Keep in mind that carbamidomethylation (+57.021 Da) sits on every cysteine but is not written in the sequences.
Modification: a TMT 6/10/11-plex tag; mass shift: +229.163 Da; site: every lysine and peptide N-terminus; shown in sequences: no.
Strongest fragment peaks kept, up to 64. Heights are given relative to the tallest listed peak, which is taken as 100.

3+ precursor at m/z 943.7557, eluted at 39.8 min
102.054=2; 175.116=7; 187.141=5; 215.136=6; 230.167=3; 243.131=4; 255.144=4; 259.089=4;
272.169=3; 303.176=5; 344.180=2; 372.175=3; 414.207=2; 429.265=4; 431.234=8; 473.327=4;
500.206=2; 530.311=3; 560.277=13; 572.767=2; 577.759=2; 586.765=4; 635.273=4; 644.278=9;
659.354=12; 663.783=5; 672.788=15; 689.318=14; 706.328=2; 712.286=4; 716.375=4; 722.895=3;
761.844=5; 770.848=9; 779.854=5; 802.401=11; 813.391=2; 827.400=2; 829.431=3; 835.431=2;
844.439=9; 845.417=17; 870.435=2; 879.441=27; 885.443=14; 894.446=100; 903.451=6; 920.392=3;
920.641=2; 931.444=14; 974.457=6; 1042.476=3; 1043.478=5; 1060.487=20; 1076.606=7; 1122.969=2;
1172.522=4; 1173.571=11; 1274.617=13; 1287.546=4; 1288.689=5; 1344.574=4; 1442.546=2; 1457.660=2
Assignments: y1 (175.116); y2 (303.176); y3 (431.234); y4 (560.277); y5 (689.318); y6 (802.401); y7 (931.444); y8 (1060.487); y9 (1173.571); y10 (1274.617); b2 (429.265); b3 (530.311); b4 (659.354); b5 (716.375); b6 (845.417); b7 (974.457); b11 (1442.546); y3-17 (414.207); y8-18 (1042.476); b6-18 (827.400); b8-98 (1043.478); b9-98 (1172.522); b10-98 (1287.546); b11-98 (1344.574); b12-98 (1457.660); TLE internal (344.180); LEE internal (372.175); immonium E (102.054); tag ion (230.167)
Peptide call: AQTEGEES[Phospho]EDGLTLEELEEQQR
Confidence: 99%
Mods: phosphorylation on S8
Molecular formula: C109[13C]4H183N29[15N]O52P
Theoretical neutral mass: 2828.2440 Da
Precursor mass error: +0.5 ppm
Backbone bonds with an ion: 17 of 21
Protein match: Zcchc8 protein (zcchc8, A4IFX9)
Position in protein: 489-510
Neutral mass: 2828.245 Da
Stretches of unproven order: A1-Q2, S8-G11

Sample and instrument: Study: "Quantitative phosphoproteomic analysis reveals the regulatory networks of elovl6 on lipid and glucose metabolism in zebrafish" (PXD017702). The sample was taken from Danio rerio. Recorded for this sample: material: liver; extract: IMAC phosphopeptide enrichment; tmt mix: wild type and elovl6 knockout livers. Protein digestion was performed with trypsin. MS2 spectra: HCD, acquired on Q Exactive Plus.